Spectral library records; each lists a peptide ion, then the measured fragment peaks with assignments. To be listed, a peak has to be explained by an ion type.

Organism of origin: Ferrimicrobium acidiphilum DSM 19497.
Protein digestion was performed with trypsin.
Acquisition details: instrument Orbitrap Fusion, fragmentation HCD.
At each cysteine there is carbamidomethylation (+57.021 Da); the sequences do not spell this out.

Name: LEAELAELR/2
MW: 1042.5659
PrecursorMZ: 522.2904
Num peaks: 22
102.055 2 Imm-E
173.092 2 EA-28 internal
175.119 3 y1
201.087 4 EA internal
215.139 37 a2
243.134 38 b2
288.203 8 y2
312.117 1 EAE-18 internal
314.172 10 b3
330.130 2 EAE internal
415.218 2 a4
417.246 6 y3
425.202 2 b4-18
443.214 5 b4
488.283 19 y4
556.300 1 b5
601.367 25 y5
712.398 1 y6-18
730.410 20 y6
801.447 100 y7
912.480 4 y8-18
930.488 19 y8
Confidence: 0.99

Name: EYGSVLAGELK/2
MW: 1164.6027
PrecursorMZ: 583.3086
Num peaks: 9
136.076 12 Imm-Y
265.120 46 a2
275.103 22 b2-18
446.262 32 y4
517.301 58 y5
630.384 100 y6
729.454 49 y7
816.496 19 y8
873.507 92 y9
Confidence: 0.99

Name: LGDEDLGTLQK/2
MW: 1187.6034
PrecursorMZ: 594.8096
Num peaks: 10
129.102 17 y1-18
147.113 16 y1
171.112 16 b2
286.142 29 b3
546.327 45 y5
659.404 29 y6
774.438 65 y7
903.468 25 y8
1018.510 60 y9
1075.529 100 y10
Confidence: 0.99